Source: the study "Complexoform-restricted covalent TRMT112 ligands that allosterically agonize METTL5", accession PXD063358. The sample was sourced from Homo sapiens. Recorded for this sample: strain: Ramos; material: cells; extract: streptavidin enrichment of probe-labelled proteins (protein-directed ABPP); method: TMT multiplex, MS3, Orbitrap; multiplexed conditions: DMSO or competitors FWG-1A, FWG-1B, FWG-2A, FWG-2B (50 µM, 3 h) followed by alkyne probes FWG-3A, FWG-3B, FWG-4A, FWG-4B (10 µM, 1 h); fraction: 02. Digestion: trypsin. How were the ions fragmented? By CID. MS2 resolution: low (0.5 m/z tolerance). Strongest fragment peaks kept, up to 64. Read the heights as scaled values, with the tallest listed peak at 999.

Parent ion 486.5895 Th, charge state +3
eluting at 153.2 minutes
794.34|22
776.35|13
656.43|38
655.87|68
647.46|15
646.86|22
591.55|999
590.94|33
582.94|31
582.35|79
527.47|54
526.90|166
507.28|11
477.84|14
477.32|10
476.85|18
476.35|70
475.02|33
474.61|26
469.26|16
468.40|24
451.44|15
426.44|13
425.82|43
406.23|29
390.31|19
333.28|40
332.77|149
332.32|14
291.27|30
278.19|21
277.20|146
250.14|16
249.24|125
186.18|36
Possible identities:
1. FEETTADGRK(tmtpro)	99%
Modifications: a TMTpro tag on K10; Formula: C56[13C]7H101N15[15N]2O22; Monoisotopic mass: 1456.7483 Da; Mass error: -1.1 ppm; Species: Homo sapiens; Neutral mass: 1456.747 Da; Order not fixed by the main ion series: A6-D7, G8-K10
Assigned peaks:
249.24: a2
277.20: b2
332.77: y3^2+
406.23: b3
425.82: y5^2+
476.35: y6^2+
526.90: y7^2+
582.35: y8-H2O^2+
591.55: y8^2+
646.86: y9-H2O^2+
655.87: y9^2+
794.34: b7